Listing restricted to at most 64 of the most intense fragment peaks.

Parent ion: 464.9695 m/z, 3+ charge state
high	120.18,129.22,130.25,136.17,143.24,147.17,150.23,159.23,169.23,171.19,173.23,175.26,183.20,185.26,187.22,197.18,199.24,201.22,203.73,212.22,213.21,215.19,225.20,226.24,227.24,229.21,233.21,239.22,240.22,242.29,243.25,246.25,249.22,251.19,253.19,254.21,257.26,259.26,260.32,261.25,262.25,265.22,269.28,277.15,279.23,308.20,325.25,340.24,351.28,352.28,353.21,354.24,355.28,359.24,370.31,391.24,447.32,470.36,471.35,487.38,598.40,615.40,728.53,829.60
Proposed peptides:
#1 KKPPLTLQQIVK | 99%
Chemical formula: C65H117N17O16
Monoisotopic mass: 1391.8864 Da
Error: +0.2 ppm
Share of listed intensity explained: 25%
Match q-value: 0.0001
Neutral mass: 1391.887 Da
Residues the ladder does not order: none
Assigned peaks: y1 at 147.17, y2 at 246.25, y3 at 359.24, y4 at 487.38, y5 at 615.40, y5++ at 308.20, y6 at 728.53, y7 at 829.60, b2 at 257.26, b4++ at 226.24, y4-NH3 at 470.36, b2-H2O at 239.22, b2++ or y1-H2O at 129.22, a2 or y2-NH3 at 229.21

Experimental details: Sample from Apis mellifera. The sample: material: hemocytes; extract: cell-surface tryptic shaving peptides. The digesting enzyme was trypsin. Spectra from Orbitrap Exploris 240, fragmentation method HCD. Fragment tolerance: 0.5 m/z.